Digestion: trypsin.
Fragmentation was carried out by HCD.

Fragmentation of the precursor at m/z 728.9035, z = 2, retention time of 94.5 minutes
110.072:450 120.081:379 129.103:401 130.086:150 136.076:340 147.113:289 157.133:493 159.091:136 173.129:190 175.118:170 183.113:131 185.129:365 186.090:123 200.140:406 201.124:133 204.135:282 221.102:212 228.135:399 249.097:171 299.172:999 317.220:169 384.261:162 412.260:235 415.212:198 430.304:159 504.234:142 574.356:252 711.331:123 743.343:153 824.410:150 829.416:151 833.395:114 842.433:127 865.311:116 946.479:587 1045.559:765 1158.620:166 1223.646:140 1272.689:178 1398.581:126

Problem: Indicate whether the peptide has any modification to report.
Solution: No.

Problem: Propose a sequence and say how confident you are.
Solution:
* ALNIVDQEGSLLGK, 0.99

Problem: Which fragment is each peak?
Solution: y1 147.113; y2 204.135; y3 317.220; y4 430.304; y6 574.356; y9 946.479; y10 1045.559; y11 1158.620; y12 1272.689; b2 185.129; b3 299.172; b4 412.260; y1-H2O 129.103; y1-NH3 130.086; a2 157.133; a4 384.261; internal-SL-CO 173.129; internal-SL-H2O 183.113; internal-LN-CO 200.140; internal-SL 201.124; internal-LN 228.135

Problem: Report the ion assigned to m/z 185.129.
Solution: What appears at m/z 185.129 is b2, namely the first 2 residues (AL), charge 1+.

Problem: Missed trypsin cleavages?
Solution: None.

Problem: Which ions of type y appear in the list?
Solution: y1, y2, y3, y4, y6, y9, y10, y11 and y12.

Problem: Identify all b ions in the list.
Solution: b2, b3 and b4.